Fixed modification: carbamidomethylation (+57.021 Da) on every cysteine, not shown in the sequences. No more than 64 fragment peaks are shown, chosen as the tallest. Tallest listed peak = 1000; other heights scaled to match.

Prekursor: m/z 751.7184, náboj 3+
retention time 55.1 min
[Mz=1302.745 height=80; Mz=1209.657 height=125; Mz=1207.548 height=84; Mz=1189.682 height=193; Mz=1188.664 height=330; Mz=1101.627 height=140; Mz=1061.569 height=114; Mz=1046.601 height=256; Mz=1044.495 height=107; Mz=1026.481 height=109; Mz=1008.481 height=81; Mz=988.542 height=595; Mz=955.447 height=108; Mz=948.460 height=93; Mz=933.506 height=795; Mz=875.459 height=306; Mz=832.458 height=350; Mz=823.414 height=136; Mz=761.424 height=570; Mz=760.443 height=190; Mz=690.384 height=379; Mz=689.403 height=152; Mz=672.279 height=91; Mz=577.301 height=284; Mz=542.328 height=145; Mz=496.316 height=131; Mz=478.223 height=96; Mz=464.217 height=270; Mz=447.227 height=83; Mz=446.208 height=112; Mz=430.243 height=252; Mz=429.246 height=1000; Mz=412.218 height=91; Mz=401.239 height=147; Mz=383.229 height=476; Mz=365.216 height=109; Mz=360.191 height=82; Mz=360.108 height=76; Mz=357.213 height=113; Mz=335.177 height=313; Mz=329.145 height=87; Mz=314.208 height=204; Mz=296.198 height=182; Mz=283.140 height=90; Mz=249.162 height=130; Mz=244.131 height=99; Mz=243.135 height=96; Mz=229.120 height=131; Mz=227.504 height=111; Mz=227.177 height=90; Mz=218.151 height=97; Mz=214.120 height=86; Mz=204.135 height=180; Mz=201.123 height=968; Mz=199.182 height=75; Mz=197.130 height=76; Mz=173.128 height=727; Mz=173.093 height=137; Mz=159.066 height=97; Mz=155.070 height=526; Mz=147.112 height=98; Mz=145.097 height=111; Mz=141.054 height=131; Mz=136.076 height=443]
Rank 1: GGVDDEVSLTAYITAALLEMGK (confidence 0.99)
Modified residues: none | Chemical formula: C98H161N23O35S | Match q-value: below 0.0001 | Order taken from the database: G1-V3, D5-V7, S8-A11
Assignments: {"y1": 147.112, "y2": 204.135, "y3": 335.177, "y4": 464.217, "y5": 577.301, "y6": 690.384, "y7": 761.424, "y8": 832.458, "y9": 933.506, "y10": 1046.601, "y11": 1209.657, "b3": 214.120, "b4": 329.145, "b7": 672.279, "b11": 1044.495, "b12": 1207.548, "y4-H2O": 446.208, "b10-H2O": 955.447, "b11-H2O": 1026.481, "int(TAA)": 244.131, "int(ITAA)": 357.213, "int(VSLT)": 401.239, "Y immonium": 136.076}

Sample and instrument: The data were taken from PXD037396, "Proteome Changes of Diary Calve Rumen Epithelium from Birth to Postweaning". In terms of species, the sample is from Bos taurus. Recorded for this sample: strain: Holstein; material: rumen epithelium. The sample was digested using trypsin. Spectra from Q Exactive HF, fragmentation method HCD.